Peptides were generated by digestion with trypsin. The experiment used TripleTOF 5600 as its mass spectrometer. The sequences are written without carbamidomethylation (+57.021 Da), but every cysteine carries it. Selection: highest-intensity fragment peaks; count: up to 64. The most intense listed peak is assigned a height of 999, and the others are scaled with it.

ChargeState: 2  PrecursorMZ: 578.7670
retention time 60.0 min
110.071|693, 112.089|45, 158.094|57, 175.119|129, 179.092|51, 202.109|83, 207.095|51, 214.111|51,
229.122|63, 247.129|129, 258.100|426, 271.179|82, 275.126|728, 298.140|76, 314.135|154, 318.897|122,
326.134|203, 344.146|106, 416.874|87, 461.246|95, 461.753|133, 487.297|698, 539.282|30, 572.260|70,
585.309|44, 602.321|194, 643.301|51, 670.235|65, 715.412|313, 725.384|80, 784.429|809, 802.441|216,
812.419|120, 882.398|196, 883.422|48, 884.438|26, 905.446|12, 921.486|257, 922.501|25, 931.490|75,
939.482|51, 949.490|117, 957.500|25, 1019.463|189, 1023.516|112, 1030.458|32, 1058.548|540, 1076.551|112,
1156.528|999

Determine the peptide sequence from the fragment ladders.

The precursor m/z of 578.7670 at charge 2+ translates to a neutral mass of 1155.519 Da.

Reading from the C-terminal end, the y series starts at water plus a proton (19.018):
y1 175.119: +156.101 = R
y? 487.297: +312.178 = a gap of unknown composition
y? 602.321: +115.024 = D
y? 715.412: +113.091 = L/I
y? 882.398: +166.986 = S(+79.97)
y? 1019.463: +137.065 = H
Whole peptide (MH+) minus the last y ion: 137.06 = H

b series, reading in from the N-terminus, initial value a proton (1.007):
b2 275.126: +274.119 = possibly H + H
b? 670.235: +395.109 = a gap of unknown composition

So far the sequence reads HHS[+79.9663]LD(312.178 Da)R, with masses in place of the unread parts. L is written for L/I.

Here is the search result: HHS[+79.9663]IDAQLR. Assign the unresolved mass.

312.178 = AQL (calculated 312.180)
Whole peptide: calculated 1155.519 Da, measured 1155.519.

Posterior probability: 99%
Assigned peaks: imm H (110.07), y1-NH3 (158.09), y1 (175.12), b4-H3PO4²⁺ (229.12), a2 (247.13), y2-NH3 (271.18), b2 (275.13), b3-H3PO4 (344.15), y8-H3PO4²⁺ (461.25), y4 (487.30), b5-H3PO4 (572.26), y5-NH3 (585.31), y5 (602.32), b6-H3PO4 (643.30), b5 (670.24), y6 (715.41), y7-H3PO4 (784.43), y7 (882.40), b8-H3PO4 (884.44), y8-H3PO4 (921.49), y8 (1019.46), p (1156.53)